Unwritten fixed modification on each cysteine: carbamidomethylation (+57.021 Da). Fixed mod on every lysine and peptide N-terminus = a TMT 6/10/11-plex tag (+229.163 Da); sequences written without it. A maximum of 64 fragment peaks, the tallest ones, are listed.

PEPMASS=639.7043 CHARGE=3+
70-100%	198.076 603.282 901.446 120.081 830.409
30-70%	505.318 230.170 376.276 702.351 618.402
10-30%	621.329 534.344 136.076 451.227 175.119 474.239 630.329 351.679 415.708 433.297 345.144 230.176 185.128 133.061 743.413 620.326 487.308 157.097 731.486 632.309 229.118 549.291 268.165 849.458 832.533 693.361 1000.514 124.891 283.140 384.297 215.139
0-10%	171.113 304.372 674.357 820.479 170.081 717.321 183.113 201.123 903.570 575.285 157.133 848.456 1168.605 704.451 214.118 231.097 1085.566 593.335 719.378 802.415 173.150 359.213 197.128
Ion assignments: 376.28: y1 +K | 505.32: y2 +E | 618.40: y3 +I | 731.49: y4 +L | 832.53: y5 +T | 903.57: y6 +A | 359.21: b1 +E | 474.24: b2 +D | 603.28: b3 +E | 702.35: b4 +V | 830.41: b5 +Q | 901.45: b6 +A | 1085.57: b8 +IA | 487.31: y2-H2O | 1168.61: b9-H2O | 575.29: a3 | 674.36: a4 | 802.42: a5 | 157.13: internal AI-CO | 185.13: internal AI | 197.13: internal TL-H2O | 201.12: internal EV-CO | 215.14: internal TL | 229.12: internal EV | 230.17: tag ion
Likeliest peptide: EDEVQAIATLIEK (confidence 0.99)
Chemical formula: C79[13C]8H147N17[15N]2O28; Precursor error: +2.0 ppm; Explained intensity: 51%; Bond coverage: 12 of 12; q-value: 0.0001; Source protein: Coiled-coil domain-containing protein 43 (CCDC43, Q96MW1); Location: 97-109; Species: Homo sapiens; Neutral mass: 1916.091 Da; Order not fixed by the main ion series: none

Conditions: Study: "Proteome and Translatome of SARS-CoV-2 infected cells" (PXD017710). Sampled organism(s): Homo sapiens. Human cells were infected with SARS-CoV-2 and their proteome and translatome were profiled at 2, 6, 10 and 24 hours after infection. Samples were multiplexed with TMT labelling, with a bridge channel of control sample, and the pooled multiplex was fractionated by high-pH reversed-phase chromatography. Sample conditions: run type: fraction series; material: cells; fraction: 3. Proteins were digested with trypsin. Instrument: Q Exactive HF; fragmentation: HCD.